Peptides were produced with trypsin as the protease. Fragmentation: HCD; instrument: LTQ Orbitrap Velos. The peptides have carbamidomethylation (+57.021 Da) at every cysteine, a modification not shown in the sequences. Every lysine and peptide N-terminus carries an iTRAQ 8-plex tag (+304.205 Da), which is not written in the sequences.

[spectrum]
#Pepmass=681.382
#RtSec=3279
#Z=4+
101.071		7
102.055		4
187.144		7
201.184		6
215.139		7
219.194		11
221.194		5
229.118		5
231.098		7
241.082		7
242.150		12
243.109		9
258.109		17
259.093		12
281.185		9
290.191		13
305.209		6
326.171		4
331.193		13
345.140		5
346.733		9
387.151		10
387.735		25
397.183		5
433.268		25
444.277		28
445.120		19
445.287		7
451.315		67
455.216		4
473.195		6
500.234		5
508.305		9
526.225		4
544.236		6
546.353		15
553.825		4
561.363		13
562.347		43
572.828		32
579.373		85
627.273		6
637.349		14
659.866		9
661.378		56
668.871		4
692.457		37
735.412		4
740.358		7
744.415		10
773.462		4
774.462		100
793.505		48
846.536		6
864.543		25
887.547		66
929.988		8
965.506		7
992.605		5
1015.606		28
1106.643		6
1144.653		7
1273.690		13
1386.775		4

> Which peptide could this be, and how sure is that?
1) QIDLLQEEITENQATIQK | 0.99

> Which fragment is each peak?
101.071 -> immonium Q | 102.055 -> immonium E | 187.144 -> IT-CO internal | 215.139 -> IT internal | 229.118 -> ID internal | 231.098 -> TE internal | 241.082 -> EE-H2O internal | 242.150 -> LQ internal | 243.109 -> NQ internal | 258.109 -> QE internal | 259.093 -> EE internal | 290.191 -> y_2^2+ | 305.209 -> whole tag | 345.140 -> TEN internal | 346.733 -> y_3^2+ | 387.151 -> QEE internal | 433.268 -> b_1 | 451.315 -> y_1 | 473.195 -> TENQ internal | 500.234 -> LQEE internal | 546.353 -> b_2 | 553.825 -> y_7^2+ | 561.363 -> y_2-H2O | 562.347 -> y_2-NH3 | 579.373 -> y_2 | 659.866 -> y_9-H2O^2+ | 661.378 -> b_3 | 668.871 -> y_9^2+ | 692.457 -> y_3 | 774.462 -> b_4 | 793.505 -> y_4 | 846.536 -> y_5-H2O | 864.543 -> y_5 | 887.547 -> b_5 | 992.605 -> y_6 | 1015.606 -> b_6 | 1106.643 -> y_7 | 1144.653 -> b_7 | 1273.690 -> b_8 | 1386.775 -> b_9

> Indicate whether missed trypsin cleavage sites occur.
None.

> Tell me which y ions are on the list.
y1, y2, y3, y4, y5, y6, y7 and y9.

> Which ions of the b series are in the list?
b1, b2, b3, b4, b5, b6, b7, b8 and b9.